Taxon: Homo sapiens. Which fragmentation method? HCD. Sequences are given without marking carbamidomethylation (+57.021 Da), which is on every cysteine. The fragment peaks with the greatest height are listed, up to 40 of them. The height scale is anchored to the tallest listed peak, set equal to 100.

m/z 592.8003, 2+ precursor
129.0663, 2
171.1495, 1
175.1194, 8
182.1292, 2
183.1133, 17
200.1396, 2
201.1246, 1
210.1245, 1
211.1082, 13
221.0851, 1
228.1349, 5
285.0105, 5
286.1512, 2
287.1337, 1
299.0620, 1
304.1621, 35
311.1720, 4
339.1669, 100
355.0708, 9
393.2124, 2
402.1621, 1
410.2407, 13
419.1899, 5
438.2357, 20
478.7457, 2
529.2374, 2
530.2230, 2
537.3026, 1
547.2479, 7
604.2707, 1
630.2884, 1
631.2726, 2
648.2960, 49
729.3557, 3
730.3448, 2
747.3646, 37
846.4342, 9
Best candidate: [Gln->pyro-Glu]-QVQVVTQDER
Certainty: very strong
Modified residues: cyclisation to pyroglutamate on the N-terminus | Molecular formula: C49H81N15O19 | Calculated mass: 1183.5833 Da | Share of listed intensity explained: 93% | Protein: OX-2 membrane glycoprotein (CD200, P41217) | Protein positions: 31-40 | Observed mass: 1183.586 Da | Residues whose order the peaks leave open: Q1-V2
Peaks accounted for: y1 (175.1194) | y2 (304.1621) | y3 (419.1899) | y4 (547.2479) | y5 (648.2960) | y6 (747.3646) | y7 (846.4342) | b2 (211.1082) | b3 (339.1669) | b4 (438.2357) | b5 (537.3026) | y2-H2O (286.1512) | y2-NH3 (287.1337) | y3-NH3 (402.1621) | y4-H2O (529.2374) | y4-NH3 (530.2230) | y5-H2O (630.2884) | y5-NH3 (631.2726) | y6-H2O (729.3557) | y6-NH3 (730.3448) | y8-H2O++ (478.7457) | a2 (183.1133) | a3 (311.1720) | a4 (410.2407) | VQ-CO internal (200.1396) | VT internal (201.1246) | VQ internal (228.1349)